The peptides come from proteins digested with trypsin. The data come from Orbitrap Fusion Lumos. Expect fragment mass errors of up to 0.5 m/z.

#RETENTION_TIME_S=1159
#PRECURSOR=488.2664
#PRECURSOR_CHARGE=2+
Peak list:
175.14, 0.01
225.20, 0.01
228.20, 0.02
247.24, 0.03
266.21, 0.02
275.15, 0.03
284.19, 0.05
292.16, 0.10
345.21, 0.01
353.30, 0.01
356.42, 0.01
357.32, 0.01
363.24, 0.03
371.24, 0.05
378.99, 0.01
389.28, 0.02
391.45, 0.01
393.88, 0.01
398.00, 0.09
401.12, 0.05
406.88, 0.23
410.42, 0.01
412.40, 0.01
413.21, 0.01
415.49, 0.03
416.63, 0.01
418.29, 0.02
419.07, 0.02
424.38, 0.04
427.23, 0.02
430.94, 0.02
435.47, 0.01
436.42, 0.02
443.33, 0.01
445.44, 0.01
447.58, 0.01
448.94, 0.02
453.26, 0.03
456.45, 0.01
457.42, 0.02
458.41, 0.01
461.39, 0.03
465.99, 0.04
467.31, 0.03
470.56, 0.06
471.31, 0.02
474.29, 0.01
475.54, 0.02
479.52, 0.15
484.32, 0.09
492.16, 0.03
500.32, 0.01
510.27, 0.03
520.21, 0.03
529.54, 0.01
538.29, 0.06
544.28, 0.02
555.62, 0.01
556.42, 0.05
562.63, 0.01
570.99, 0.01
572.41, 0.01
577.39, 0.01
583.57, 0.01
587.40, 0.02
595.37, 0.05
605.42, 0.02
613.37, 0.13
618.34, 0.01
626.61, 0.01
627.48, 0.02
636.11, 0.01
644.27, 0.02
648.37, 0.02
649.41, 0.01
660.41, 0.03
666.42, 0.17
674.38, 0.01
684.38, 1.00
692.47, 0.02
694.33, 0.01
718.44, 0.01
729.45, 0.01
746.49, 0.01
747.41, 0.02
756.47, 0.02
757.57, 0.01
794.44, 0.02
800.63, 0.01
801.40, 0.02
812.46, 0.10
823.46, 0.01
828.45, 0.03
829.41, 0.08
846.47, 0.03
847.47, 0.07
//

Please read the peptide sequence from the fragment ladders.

In neutral form, the 2+ precursor at m/z 488.2664 has a mass of 974.518 Da.

y fragments, read from the C-terminus, starting with one water and one proton (19.018):
y2 284.19: +265.17 = a gap (could be H + K/Q, in either order)
y3 371.24: +87.05 = S
y4 484.32: +113.08 = L/I
y5 613.37: +129.05 = E
y6 684.38: +71.01 = A
y7 812.46: +128.08 = K/Q
What is left from the last y ion to MH+: 163.07 = Y

b ladder from the N-terminus, baseline proton = 1.007:
b2 292.16: +291.15 = a gap (could be C(+57.02) + M, or K/Q + Y, in either order)
b3 363.24: +71.08 = A
b? 692.47: +329.23 = a gap, not read here
b? 829.41: +136.94 = H
Delta mass, final b ion to full peptide (MH+ minus water): 128.10 = K/Q

YKAELSHK is the matched peptide, and its calculated mass is 974.519 Da. These steps cannot tell L from I or K from Q.

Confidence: 0.99
What each peak is: 284.19 -> y2, 371.24 -> y3, 484.32 -> y4, 613.37 -> y5, 684.38 -> y6, 812.46 -> y7, 406.88 -> y7 2+, 292.16 -> b2, 363.24 -> b3, 692.47 -> b6, 829.41 -> b7, 467.31 -> y4-NH3, 595.37 -> y5-H2O, 666.42 -> y6-H2O, 794.44 -> y7-H2O, 398.00 -> y7-H2O 2+, 275.15 -> b2-NH3, 587.40 -> b5-H2O, 801.40 -> a7, 479.52 -> p-H2O 2+